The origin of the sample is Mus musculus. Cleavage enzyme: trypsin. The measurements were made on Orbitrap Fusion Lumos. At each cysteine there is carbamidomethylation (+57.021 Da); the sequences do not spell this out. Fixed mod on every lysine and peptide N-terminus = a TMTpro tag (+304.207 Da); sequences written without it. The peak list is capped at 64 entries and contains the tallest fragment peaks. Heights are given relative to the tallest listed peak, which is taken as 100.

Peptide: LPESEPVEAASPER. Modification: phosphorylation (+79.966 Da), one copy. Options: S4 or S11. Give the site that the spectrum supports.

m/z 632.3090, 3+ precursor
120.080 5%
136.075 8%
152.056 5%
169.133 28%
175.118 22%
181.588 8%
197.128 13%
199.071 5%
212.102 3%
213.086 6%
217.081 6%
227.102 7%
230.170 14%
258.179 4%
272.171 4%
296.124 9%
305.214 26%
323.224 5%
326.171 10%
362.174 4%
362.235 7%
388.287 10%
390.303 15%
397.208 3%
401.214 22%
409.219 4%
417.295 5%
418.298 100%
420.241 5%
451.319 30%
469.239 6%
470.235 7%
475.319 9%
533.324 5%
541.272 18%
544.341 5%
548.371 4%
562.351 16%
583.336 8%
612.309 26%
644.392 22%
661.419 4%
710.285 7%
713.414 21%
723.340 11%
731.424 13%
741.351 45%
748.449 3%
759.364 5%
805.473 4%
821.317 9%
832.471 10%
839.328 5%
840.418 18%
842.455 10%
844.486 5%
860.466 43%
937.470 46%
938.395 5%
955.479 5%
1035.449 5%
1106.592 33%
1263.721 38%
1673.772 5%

The residue carrying it is S11: LPESEPVEAAS(+79.97)PER. The modification must be on S11, not on S4, to fit y6 at 710.285, b4 at 731.424 and b5 at 860.466.

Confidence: very high, 99%
Peak labels:
| m/z | ion |
|---|---|
| 169.133 | int PV-CO |
| 175.118 | y1 |
| 197.128 | int PV |
| 199.071 | int ES-H2O |
| 217.081 | int ES |
| 227.102 | int PE |
| 305.214 | tag ion |
| 326.171 | int EPV |
| 390.303 | a1 |
| 397.208 | int PVEA |
| 401.214 | y3 |
| 418.298 | b1 |
| 469.239 | y9-H3PO4 2+ |
| 470.235 | y4-H3PO4 |
| 541.272 | y5-H3PO4 |
| 612.309 | y6-H3PO4 |
| 644.392 | b3 |
| 710.285 | y6 |
| 713.414 | b4-H2O |
| 731.424 | b4 |
| 741.351 | y7-H3PO4 |
| 821.317 | y7-H2O |
| 832.471 | a5 |
| 839.328 | y7 |
| 840.418 | y8-H3PO4 |
| 842.455 | b5-H2O |
| 860.466 | b5 |
| 937.470 | y9-H3PO4 |
| 938.395 | y8 |
| 1035.449 | y9 |